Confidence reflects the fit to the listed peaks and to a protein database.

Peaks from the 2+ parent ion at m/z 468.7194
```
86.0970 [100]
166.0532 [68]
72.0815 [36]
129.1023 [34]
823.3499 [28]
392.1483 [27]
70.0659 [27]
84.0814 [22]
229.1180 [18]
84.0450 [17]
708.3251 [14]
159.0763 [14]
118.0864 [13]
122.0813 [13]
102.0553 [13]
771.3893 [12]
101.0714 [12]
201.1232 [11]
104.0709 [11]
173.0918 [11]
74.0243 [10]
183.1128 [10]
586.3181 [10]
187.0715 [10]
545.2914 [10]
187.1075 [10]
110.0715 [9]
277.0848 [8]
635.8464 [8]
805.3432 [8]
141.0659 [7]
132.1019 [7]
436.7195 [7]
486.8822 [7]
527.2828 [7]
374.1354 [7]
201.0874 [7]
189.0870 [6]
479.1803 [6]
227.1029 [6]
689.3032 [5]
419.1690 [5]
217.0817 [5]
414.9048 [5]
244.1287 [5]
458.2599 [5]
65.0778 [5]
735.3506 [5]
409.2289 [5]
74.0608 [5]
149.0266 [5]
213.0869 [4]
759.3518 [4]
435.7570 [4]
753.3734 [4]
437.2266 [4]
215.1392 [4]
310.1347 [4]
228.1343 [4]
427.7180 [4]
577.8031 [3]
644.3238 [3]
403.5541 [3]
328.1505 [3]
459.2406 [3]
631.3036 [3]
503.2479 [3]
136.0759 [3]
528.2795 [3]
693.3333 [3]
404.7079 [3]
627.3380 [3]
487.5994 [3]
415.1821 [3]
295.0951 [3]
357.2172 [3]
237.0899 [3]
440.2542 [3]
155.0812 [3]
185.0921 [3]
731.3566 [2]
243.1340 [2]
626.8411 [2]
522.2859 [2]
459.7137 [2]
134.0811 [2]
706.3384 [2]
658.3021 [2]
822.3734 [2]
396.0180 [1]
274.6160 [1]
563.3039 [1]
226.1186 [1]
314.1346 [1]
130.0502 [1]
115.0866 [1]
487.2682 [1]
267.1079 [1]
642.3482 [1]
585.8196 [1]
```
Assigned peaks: y1 +M[+15.9949] at 166.0532 | y2 +E at 295.0951 | y3 +P at 392.1483 | y4 +S at 479.1803 | y6 +KT at 708.3251 | y7 +D at 823.3499 | b2 +LD at 229.1180 | b3 +K at 357.2172 | b4 +T at 458.2599 | b5 +S at 545.2914 | b6 +P at 642.3482 | b7 +E at 771.3893 | y2-H2O at 277.0848 | y3-CH4SO at 328.1505 | y3-H2O at 374.1354 | y4-CH4SO at 415.1821 | y6-CH4SO at 644.3238 | y7-CH4SO at 759.3518 | y7-H2O at 805.3432 | b4-H2O at 440.2542 | b5-H2O at 527.2828 | b7-H2O at 753.3734 | a2 at 201.1232 | p-CH4SO²⁺ at 436.7195 | p-H2O²⁺ at 459.7137 | SP internal at 185.0921 | TS internal at 189.0870 | PE internal at 227.1029 | DK internal at 244.1287 | SPE internal at 314.1346 | P immonium at 70.0659 | T immonium at 74.0608 | E-H2O immonium at 84.0450 | K-NH3 immonium at 84.0814 | L/I immonium at 86.0970 | E immonium at 102.0553
Top hit: LDKTSPEM[+15.9949] - 99%
Molecular formula: C38H65N9O16S
Precursor mass error: -2.9 ppm
Intensity explained: 56%
Bond coverage: 7 of 7
Taxon: Homo sapiens
Residues the ladder does not order: none

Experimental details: The sample comes from Homo sapiens. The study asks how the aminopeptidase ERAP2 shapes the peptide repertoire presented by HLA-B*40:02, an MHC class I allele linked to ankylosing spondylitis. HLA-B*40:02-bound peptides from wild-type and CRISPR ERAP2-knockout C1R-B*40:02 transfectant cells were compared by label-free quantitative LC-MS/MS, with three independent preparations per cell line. Experimental condition: strain: HMy2.C1R transfected with HLA-B*40:02; material: B lymphoblastoid cells; extract: HLA class I-bound peptides (W6/32 immunoaffinity, acid elution). No protease was used to prepare these peptides. Which instrument and fragmentation? Q Exactive and HCD.